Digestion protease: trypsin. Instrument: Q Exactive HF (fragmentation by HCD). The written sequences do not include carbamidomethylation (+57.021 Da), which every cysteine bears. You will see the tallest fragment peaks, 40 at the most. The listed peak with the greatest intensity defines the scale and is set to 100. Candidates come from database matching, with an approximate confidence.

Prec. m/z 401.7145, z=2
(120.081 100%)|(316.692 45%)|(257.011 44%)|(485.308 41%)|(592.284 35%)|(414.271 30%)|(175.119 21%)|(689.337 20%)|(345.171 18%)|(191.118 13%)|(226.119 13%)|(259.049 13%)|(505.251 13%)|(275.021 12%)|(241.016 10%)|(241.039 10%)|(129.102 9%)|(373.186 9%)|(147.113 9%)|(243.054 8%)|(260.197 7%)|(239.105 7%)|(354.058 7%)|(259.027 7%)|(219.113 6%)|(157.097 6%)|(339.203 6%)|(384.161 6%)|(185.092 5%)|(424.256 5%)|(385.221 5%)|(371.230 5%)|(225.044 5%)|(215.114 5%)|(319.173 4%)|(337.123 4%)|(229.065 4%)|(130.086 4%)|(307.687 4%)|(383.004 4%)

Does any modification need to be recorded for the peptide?
None.

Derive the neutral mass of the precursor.
The value is 801.414 Da, the product of (m/z − 1.00728) and 2.

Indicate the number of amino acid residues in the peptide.
Number of residues: 7.

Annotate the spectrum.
[(175.119, "y1+"), (319.173, "y3+"), (505.251, "y4+"), (592.284, "y5+"), (689.337, "y6+"), (345.171, "y6++"), (215.114, "y2-NH3+")]

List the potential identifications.
IPSWSGR [99%]

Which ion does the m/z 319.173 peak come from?
m/z 319.173 corresponds to y3+, i.e. the last 3 residues (SGR), charge 1+.

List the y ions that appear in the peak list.
y1, y3, y4, y5 and y6.

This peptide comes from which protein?
Serine/threonine-protein kinase D3 (PRKD3, O94806), residues 250 to 256.